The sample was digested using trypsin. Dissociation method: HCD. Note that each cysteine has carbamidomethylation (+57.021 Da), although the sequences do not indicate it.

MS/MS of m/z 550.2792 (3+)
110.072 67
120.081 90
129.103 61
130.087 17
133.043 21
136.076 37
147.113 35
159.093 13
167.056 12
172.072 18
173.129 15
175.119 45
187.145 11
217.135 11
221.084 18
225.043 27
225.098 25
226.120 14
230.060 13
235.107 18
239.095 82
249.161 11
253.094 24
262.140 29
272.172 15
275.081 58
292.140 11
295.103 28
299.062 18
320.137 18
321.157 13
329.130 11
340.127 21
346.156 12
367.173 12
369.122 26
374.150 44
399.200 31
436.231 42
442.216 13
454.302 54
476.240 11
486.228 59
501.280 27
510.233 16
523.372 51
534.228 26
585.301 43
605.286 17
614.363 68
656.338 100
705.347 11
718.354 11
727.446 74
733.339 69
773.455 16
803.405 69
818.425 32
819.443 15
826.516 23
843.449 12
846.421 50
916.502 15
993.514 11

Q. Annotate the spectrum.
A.
- 147.113: y1
- 262.140: y2
- 399.200: y3
- 486.228: y4
- 585.301: y5
- 656.338: y6
- 803.405: y7
- 916.502: y8
- 320.137: b3
- 476.240: b4
- 605.286: b5
- 733.339: b6
- 367.173: b6++
- 846.421: b7
- 129.103: y1-H2O
- 130.087: y1-NH3
- 235.107: y4-NH3++
- 292.140: a3
- 705.347: a6
- 818.425: a7
- 340.127: internal SHD
- 110.072: H immonium
- 120.081: F immonium

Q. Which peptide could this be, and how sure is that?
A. (pyro)-QAHREQLFAVSHDK
Estimated probability: 99%
Probably mixed in: CNVIITQPR (2+), giving y1 175.119, y2 272.172, b2 275.081, b3 374.150, y4 501.280, y5 614.363, y6 727.446, y7 826.516